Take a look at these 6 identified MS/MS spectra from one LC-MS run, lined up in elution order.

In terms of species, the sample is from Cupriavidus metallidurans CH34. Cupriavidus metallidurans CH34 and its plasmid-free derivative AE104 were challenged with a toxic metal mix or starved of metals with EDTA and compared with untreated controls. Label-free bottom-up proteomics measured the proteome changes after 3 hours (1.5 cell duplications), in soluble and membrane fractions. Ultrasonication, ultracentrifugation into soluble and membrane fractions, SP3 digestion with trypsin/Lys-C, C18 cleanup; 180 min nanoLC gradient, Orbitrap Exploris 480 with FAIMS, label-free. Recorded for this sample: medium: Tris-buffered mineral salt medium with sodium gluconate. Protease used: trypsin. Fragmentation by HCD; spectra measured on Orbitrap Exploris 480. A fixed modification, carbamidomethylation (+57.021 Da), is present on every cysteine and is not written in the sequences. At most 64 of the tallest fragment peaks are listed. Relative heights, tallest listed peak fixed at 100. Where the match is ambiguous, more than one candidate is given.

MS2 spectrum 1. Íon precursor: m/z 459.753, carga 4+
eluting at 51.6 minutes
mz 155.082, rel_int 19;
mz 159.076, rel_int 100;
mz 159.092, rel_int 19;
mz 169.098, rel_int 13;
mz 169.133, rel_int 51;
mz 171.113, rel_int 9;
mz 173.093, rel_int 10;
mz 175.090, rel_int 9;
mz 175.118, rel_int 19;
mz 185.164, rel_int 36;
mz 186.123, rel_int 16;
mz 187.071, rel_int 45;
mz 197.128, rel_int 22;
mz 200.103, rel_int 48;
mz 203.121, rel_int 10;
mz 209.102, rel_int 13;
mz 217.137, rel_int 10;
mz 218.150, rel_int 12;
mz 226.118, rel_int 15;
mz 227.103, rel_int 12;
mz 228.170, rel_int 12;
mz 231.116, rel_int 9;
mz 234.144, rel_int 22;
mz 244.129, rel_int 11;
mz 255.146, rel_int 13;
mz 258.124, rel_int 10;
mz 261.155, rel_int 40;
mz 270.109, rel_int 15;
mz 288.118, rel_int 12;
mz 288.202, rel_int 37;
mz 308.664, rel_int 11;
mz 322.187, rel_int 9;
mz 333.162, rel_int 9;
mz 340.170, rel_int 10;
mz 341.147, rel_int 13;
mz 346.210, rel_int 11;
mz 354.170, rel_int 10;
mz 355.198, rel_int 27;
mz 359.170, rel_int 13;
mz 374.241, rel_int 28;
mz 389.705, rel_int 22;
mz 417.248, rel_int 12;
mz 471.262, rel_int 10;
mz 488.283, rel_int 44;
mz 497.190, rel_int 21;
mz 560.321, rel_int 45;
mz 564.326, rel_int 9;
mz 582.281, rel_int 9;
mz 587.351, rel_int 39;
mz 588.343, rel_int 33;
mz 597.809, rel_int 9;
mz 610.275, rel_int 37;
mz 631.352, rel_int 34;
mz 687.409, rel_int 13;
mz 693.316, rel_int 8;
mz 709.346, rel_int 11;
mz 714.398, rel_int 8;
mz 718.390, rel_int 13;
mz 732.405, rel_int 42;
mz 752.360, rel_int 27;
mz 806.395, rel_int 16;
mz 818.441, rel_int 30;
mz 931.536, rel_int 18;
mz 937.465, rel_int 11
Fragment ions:
234.14 → y2+ +KS
588.34 → y5+ +KPE
687.41 → y6+ +V
818.44 → y7+ +M
931.54 → y8+ +I
564.33 → y10++ +PV
709.35 → b7+
806.40 → b8+ +P
173.09 → y3-H2O++
185.16 → a2+
Proposed sequence: VLAHAGCPVIMVKPEKS (confidence 90%)
Probable co-eluting peptide: DATAWLNK, 2+, precursor 459.74. Ions: b2+ 187.07, y2+ 261.16, b3+ 288.12, y3+ 374.24, y4+ 560.32, y5+ 631.35, y6+ 732.41

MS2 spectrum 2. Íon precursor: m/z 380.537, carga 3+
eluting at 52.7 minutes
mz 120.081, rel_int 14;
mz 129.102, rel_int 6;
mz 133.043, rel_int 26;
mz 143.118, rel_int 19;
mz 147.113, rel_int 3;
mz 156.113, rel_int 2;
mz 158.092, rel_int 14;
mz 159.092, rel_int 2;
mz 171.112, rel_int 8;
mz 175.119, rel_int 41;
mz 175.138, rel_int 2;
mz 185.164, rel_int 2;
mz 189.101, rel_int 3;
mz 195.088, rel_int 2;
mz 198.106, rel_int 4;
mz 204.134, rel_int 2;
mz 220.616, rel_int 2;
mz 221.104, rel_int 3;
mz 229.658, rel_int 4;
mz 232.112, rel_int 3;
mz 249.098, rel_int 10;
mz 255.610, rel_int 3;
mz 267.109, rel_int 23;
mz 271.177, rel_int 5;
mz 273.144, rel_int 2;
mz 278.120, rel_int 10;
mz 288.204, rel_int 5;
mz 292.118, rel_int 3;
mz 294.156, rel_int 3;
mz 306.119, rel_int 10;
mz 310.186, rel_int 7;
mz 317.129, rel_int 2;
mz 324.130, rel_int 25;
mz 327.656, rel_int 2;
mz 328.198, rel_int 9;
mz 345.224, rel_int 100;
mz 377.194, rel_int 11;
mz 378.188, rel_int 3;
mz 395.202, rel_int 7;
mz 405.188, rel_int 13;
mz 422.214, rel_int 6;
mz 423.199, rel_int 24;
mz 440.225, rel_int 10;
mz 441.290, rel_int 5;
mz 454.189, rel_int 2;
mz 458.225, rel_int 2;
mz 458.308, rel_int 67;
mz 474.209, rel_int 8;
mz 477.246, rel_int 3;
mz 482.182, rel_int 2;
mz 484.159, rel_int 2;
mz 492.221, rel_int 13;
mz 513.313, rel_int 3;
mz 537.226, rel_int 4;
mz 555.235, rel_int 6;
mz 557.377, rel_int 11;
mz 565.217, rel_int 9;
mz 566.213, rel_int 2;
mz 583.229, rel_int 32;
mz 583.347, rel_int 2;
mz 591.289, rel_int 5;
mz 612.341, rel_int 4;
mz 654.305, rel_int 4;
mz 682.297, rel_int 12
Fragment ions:
175.12 → y1+ +R
288.20 → y2+ +L
345.22 → y3+ +G
458.31 → y4+ +L
229.66 → y4++
557.38 → y5+ +V
267.11 → b2+ +EH
324.13 → b3+ +G
423.20 → b4+ +V
583.23 → b5+ +C
292.12 → b5++
682.30 → b6+ +V
158.09 → y1-NH3+
271.18 → y2-NH3+
328.20 → y3-NH3+
249.10 → b2-H2O+
306.12 → b3-H2O+
405.19 → b4-H2O+
565.22 → b5-H2O+
395.20 → a4+
555.24 → a5+
654.31 → a6+
143.12 → internal LG-CO
171.11 → internal LG
195.09 → internal HG
294.16 → internal HGV
317.13 → internal GVC
454.19 → internal HGVC
133.04 → immonium C(cam)
Proposed sequence: EHGVCVLGLR (confidence 99%)

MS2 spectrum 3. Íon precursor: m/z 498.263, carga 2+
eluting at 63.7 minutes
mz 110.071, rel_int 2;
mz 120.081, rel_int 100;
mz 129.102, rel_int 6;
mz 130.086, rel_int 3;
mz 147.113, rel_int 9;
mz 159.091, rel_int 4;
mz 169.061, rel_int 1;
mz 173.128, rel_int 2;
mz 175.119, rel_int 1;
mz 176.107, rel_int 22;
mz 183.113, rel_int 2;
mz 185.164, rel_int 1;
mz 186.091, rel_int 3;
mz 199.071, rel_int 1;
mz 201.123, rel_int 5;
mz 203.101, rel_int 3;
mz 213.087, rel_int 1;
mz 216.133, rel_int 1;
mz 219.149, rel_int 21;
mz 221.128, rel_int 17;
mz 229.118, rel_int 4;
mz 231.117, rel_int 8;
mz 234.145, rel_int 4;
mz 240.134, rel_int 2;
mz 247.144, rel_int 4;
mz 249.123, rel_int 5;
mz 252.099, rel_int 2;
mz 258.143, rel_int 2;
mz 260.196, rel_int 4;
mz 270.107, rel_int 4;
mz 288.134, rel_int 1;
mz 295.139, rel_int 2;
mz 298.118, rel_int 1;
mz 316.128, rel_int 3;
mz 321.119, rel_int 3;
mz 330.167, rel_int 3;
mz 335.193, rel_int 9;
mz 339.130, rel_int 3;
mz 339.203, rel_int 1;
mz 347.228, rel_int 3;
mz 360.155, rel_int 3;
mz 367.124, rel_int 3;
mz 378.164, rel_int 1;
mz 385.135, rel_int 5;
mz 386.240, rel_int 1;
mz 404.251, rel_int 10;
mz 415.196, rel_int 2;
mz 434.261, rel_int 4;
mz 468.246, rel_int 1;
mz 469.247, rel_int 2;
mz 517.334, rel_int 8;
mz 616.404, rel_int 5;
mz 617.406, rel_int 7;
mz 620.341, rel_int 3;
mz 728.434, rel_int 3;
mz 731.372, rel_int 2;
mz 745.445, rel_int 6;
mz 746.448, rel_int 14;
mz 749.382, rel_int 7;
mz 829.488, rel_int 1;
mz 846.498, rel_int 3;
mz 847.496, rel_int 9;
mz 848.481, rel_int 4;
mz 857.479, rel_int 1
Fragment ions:
147.11 → y1+ +K
234.15 → y2+ +S
335.19 → y3+ +T
434.26 → y4+ +V
620.34 → y5+ +W
749.38 → y6+ +E
247.14 → b2+ +FV
129.10 → y1-H2O+
130.09 → y1-NH3+
216.13 → y2-H2O+
731.37 → y6-H2O+
219.15 → a2+
173.13 → internal VT-CO
183.11 → internal VT-H2O
201.12 → internal VT
229.12 → internal VE
288.13 → internal EW-CO
298.12 → internal EW-H2O
316.13 → internal EW
415.20 → internal VEW
120.08 → immonium F
159.09 → immonium W
Proposed sequence: FVEWVTSK (confidence 99%)

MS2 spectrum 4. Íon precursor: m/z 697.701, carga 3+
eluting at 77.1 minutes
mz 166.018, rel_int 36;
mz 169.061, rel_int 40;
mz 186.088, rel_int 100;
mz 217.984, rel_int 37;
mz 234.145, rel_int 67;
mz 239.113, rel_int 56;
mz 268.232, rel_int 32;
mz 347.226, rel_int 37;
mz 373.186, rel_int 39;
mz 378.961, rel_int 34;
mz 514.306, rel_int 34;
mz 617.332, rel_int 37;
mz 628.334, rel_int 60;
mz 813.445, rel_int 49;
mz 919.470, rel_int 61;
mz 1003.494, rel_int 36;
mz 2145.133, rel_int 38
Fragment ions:
514.31 → y4+
628.33 → y5+ +N
919.47 → y8+ +GYA
617.33 → b6+
813.45 → b8+ +PV
Proposed sequence: KTNATTPVVLM[+15.9949]GYANPIER (confidence 90%)

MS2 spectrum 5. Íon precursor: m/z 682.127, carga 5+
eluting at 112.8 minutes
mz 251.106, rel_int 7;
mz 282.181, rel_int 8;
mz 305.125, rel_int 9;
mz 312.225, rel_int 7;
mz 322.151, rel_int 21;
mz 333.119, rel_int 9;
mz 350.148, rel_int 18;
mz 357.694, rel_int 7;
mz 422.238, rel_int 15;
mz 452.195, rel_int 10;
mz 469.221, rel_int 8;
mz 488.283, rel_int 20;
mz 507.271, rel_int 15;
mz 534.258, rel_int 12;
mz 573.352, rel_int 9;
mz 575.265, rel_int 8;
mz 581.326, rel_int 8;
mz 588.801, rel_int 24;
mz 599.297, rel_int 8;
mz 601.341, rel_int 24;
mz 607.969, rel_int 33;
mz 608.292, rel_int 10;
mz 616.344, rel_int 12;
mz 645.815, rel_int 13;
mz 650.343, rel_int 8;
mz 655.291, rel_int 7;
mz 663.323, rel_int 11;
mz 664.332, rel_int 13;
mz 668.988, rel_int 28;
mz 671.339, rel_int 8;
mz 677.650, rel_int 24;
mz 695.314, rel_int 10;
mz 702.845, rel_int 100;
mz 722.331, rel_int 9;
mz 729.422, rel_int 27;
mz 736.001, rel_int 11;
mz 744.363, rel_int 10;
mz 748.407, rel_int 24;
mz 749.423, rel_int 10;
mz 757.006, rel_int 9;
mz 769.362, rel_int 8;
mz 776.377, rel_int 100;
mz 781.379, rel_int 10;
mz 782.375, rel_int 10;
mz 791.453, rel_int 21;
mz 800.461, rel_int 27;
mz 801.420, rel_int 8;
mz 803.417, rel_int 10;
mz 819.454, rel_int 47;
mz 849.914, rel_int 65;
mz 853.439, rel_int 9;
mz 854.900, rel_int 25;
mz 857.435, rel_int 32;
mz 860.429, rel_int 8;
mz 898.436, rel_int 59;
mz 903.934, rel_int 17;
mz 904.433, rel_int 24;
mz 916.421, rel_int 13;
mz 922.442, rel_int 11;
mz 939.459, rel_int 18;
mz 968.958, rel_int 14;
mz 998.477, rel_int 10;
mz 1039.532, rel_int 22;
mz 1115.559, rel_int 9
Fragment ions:
422.24 → y4+
650.34 → y6+ +LD
781.38 → y7+ +M
939.46 → y9+ +SA
744.36 → y14++
903.93 → y17++ +GFD
757.01 → y21+++
601.34 → b5+
748.41 → b6+ +F
819.45 → b7+ +A
1039.53 → b9+ +YG
922.44 → y9-NH3+
573.35 → a5+
791.45 → a7+
904.43 → y17++ isotope
Proposed sequence: RPLSFFAYGVGEM[+15.9949]EGFDRPGTHSAMLDGFAK (confidence 90%)

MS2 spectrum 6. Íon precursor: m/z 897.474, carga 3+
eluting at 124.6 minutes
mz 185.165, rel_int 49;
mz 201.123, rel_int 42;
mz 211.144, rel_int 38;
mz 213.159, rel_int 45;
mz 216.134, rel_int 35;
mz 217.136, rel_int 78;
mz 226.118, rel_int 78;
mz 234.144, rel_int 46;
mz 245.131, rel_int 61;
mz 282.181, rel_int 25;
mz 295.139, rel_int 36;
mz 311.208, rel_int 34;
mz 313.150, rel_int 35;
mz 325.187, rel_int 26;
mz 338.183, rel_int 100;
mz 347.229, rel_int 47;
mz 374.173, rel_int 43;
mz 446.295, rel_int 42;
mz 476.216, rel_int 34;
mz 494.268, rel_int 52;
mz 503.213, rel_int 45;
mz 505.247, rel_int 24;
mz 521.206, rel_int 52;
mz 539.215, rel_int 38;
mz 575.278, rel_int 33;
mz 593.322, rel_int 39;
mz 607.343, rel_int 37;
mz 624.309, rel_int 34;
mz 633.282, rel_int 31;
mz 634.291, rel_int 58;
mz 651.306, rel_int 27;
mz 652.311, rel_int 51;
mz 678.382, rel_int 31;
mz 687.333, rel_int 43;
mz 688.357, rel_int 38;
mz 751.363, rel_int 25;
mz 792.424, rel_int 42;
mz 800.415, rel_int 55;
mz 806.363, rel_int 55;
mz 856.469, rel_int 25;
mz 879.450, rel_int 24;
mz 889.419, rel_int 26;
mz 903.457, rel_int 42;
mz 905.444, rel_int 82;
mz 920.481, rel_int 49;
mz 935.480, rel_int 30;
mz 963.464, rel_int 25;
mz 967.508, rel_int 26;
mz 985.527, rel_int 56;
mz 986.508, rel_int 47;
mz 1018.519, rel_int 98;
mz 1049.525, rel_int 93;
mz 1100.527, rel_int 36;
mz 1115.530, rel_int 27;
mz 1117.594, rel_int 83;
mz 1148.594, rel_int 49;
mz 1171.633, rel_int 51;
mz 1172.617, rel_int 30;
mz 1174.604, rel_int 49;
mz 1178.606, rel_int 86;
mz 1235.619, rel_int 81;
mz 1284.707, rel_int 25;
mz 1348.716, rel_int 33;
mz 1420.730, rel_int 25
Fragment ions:
234.14 → y2+ +SK
347.23 → y3+ +L
494.27 → y4+ +M[+15.9949]
607.34 → y5+ +L
678.38 → y6+ +A
792.42 → y7+ +N
920.48 → y8+ +Q
1049.53 → y9+ +E
1148.59 → y10+ +V
1235.62 → y11+ +S
1348.72 → y12+ +L
216.13 → b2+ +SK
806.36 → b7+
905.44 → b8+ +V
1018.52 → b9+ +I
1117.59 → b10+ +V
1174.60 → b11+ +G
903.46 → y8-NH3+
985.53 → y9-CH4SO+
1284.71 → y12-CH4SO+
1171.63 → y22-H2O++
313.15 → b3-H2O+
226.12 → internal GPA
282.18 → internal PAL
325.19 → internal VGPA
476.22 → internal PSQY
575.28 → internal PSQYV
Proposed sequence: SKDPSQYVIVGPALSVEQNALM[+15.9949]LSK (confidence 99%)
Probable co-eluting peptide: MLEEIGSVDNIGEFIK, 2+, precursor 897.45. Ions: b2+ 245.13, b3+ 374.17, b4+ 503.21, y8+ 935.48, y11+ 1178.61, y13+ 1420.73